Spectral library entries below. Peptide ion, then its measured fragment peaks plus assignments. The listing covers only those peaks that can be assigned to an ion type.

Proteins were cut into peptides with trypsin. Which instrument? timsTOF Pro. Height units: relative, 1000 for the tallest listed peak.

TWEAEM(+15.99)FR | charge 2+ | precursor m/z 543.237
260.137 / 130 <a2>
417.174 / 27 <b3>
469.216 / 46 <y3>
598.260 / 47 <y4>
599.241 / 26 <b5-H2O>
605.301 / 396 <y5-CH4SO>
617.248 / 30 <b5>
669.297 / 241 <y5>
734.344 / 1000 <y6-CH4SO>
780.330 / 144 <y6-H2O>
798.341 / 505 <y6>
920.422 / 40 <y7-CH4SO>
Reliability: high

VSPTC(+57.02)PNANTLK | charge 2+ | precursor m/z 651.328
268.126 / 13 <SPT-H2O internal>
283.139 / 20 <PNA internal>
286.138 / 19 <SPT internal>
341.125 / 67 <PTC(+57.02)-H2O internal>
359.137 / 57 <PTC(+57.02) internal>
361.241 / 24 <y3>
397.180 / 43 <PNAN internal>
475.284 / 59 <y4>
498.229 / 43 <PNANT internal>
500.744 / 20 <y9-H2O^2>
546.322 / 58 <y5>
549.272 / 36 <y10-H2O^2>
601.794 / 94 <y11^2>
611.312 / 26 <PNANTL internal>
641.268 / 40 <PTC(+57.02)PNA internal>
660.365 / 80 <y6>
739.407 / 63 <y7-H2O>
740.388 / 66 <y7-NH3>
757.416 / 1000 <y7>
900.423 / 58 <y8-NH3>
917.448 / 441 <y8>
1000.477 / 50 <y9-H2O>
1018.493 / 250 <y9>
1097.527 / 40 <y10-H2O>
1115.546 / 812 <y10>
1202.571 / 24 <y11>
Reliability: high

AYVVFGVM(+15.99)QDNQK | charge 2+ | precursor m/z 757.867
235.105 / 255 <b2>
334.174 / 628 <b3>
405.246 / 78 <a4>
433.243 / 353 <b4>
582.276 / 72 <y10-H2O^2>
632.288 / 77 <y5>
637.333 / 123 <b6>
749.355 / 73 <p-NH3^2>
779.328 / 501 <y6>
878.403 / 329 <y7>
935.424 / 642 <y8>
1018.492 / 343 <y9-CH4SO>
1082.488 / 1000 <y9>
1117.555 / 107 <y10-CH4SO>
1181.557 / 671 <y10>
1280.624 / 104 <y11>
Reliability: high

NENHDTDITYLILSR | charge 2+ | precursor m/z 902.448
495.192 / 15 <b4>
601.401 / 13 <y5>
610.219 / 24 <b5>
826.292 / 14 <b7>
865.510 / 23 <y7>
893.432 / 64 <p-H2O^2>
978.594 / 13 <y8>
1194.674 / 10 <y10>
1309.695 / 14 <y11>
1446.758 / 49 <y12>
1543.776 / 13 <y13-NH3>
1560.795 / 46 <y13>
1803.879 / 1000 <p>
Reliability: high

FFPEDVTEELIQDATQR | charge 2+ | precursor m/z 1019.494
267.145 / 29 <a2>
342.130 / 27 <PED internal>
441.198 / 62 <PEDV internal>
475.261 / 32 <y4>
590.283 / 136 <y5>
636.261 / 42 <b5>
718.343 / 174 <y6>
735.326 / 160 <b6>
831.428 / 114 <y7>
863.915 / 49 <y15-NH3^2>
944.512 / 28 <y8>
945.950 / 23 <y16^2>
1073.559 / 58 <y9>
1202.594 / 50 <y10>
1207.552 / 56 <b10>
1303.640 / 36 <y11>
1320.644 / 35 <b11>
1743.834 / 1000 <y15>
2037.963 / 747 <p>
Reliability: high